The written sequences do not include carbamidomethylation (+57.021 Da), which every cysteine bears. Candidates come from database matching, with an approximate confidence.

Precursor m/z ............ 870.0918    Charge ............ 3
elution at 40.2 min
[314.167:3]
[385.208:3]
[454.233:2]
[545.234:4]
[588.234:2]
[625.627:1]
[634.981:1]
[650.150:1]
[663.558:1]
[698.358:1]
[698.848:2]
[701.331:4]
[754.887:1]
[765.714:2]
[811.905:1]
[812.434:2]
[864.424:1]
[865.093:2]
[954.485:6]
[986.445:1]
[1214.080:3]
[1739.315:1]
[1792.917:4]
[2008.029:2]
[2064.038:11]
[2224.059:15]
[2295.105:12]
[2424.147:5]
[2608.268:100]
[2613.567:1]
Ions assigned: 314.167 b_3+; 385.208 b_4+; 545.234 b_5+; 698.358 y_13++; 701.331 b_7+; 754.887 y_14++; 811.905 y_15++; 864.424 precursor-NH3+++; 954.485 y_18++; 986.445 b_10+; 1792.917 y_17+; 2064.038 y_20+; 2224.059 y_21+; 2295.105 y_22+; 2424.147 y_23+; 2608.268 precursor+
Best candidate: IAEACGVDGLNLPTHAGLTEADIDR
Confidence: 0.90
PTMs: only the fixed ones
Chemical formula: C109H178N32O40S
Theoretical neutral mass: 2607.2599 Da
Mass error: -2.4 ppm
Matched intensity: 88%
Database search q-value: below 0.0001
Protein's organism: Caulobacter vibrioides

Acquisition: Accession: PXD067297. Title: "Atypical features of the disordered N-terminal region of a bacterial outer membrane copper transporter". The sample originates from Caulobacter vibrioides NA1000. Digest: trypsin. The measurements were made on timsTOF Pro.